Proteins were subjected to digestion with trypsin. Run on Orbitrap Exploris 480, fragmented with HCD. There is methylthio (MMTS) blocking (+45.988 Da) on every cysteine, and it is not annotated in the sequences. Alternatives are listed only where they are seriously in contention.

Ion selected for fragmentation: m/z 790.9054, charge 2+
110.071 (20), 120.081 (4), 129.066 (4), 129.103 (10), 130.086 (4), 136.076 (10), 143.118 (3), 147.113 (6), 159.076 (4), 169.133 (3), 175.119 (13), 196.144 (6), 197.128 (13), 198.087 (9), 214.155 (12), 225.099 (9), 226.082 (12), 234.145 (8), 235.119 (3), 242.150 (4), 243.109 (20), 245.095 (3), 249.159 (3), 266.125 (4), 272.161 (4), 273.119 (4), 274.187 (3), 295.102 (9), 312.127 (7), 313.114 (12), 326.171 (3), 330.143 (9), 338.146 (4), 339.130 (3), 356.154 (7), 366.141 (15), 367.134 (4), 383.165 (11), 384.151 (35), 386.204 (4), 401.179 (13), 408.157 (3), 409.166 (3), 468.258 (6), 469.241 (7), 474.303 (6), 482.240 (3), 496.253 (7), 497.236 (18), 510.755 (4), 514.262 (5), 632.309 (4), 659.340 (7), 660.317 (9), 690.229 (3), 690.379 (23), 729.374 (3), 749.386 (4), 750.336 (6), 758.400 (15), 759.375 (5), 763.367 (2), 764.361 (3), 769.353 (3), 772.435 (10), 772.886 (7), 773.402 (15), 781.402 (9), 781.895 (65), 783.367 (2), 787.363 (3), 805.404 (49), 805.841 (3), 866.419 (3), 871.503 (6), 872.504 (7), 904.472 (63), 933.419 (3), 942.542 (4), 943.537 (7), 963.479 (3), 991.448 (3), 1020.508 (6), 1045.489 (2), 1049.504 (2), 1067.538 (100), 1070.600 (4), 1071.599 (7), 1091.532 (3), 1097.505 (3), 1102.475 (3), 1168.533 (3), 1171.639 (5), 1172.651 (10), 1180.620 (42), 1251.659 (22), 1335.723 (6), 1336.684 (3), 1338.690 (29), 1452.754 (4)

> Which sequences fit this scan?
QNSALYVDSESLVR - 0.99

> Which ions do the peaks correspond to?
immonium Y at 136.076, int(SA) at 159.076, y1 at 175.119, b2-H2O at 225.099, b2-NH3 at 226.082, b2 at 243.109, int(SAL) at 272.161, int(NSA) at 273.119, y2 at 274.187, b3-H2O at 312.127, b3-NH3 at 313.114, b3 at 330.143, b4-H2O at 383.165, b4-NH3 at 384.151, int(NSAL) at 386.204, b4 at 401.179, y4 at 474.303, b5-H2O at 496.253, b5-NH3 at 497.236, b5 at 514.262, y6 at 690.379, b7-NH3 at 759.375, precursor-H2O^2+ at 781.895, y7 at 805.404, y8 at 904.472, y9 at 1067.538, y10 at 1180.620, y11 at 1251.659, y12 at 1338.690

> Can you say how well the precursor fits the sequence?
+7.6 ppm, based on a calculated m/z of 790.8994.

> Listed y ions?
y1, y2, y4, y6, y7, y8, y9, y10, y11 and y12.